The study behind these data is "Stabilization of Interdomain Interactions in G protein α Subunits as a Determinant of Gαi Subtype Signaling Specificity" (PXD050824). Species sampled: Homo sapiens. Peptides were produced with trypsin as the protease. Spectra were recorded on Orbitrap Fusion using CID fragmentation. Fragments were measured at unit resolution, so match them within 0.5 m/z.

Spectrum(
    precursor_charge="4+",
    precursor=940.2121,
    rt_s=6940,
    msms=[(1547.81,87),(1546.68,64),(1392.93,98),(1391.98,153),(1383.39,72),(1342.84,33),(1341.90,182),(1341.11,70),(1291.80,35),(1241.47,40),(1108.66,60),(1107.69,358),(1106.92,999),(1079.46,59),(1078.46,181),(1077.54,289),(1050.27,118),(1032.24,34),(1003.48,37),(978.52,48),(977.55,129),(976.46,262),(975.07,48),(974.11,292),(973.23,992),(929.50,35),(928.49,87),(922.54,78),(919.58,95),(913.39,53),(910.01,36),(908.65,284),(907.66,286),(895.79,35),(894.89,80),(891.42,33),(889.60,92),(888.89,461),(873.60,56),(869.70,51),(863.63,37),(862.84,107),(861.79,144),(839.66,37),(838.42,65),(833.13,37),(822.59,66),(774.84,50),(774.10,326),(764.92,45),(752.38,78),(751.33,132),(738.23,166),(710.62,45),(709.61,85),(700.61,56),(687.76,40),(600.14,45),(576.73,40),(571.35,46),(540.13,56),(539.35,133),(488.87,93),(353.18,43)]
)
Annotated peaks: y4 = 539.35, y6 = 751.33, y8 = 976.46, y8++ = 488.87, y9 = 1077.54, y14 = 1546.68, y14++ = 774.10, y17++ = 907.66, b11++ = 709.61, b13++ = 822.59, b16++ = 973.23, b18++ = 1050.27, b19++ = 1106.92, b22++ = 1241.47, b23++ = 1291.80, b25++ = 1391.98, y6 isotope = 752.38, y8 isotope = 977.55, y9 isotope = 1078.46
First choice: (+229.16)-LQRPPPEGPESPETAEPGLPGDTVTPQPDC(+57.02)GFR
Estimated confidence: 0.90
Alternatives: n/a
Modified residues: a TMT 6/10/11-plex tag on the N-terminus and carbamidomethylation on C30
Elemental formula: C160[13C]4H254N43[15N]O55S
Precursor error: -1.7 ppm
Matched intensity: 53%
Bonds covered: 11 of 32
From protein: Protein phosphatase 1 regulatory subunit 16A (PPP1R16A, Q96I34)
Position in protein: 468-500
Observed mass: 3756.819 Da
Order not fixed by the main ion series: L1-S11, P12-E13, T14-E16, P17-G18, P20-D22, P26-Q27, P28-D29, C30-R33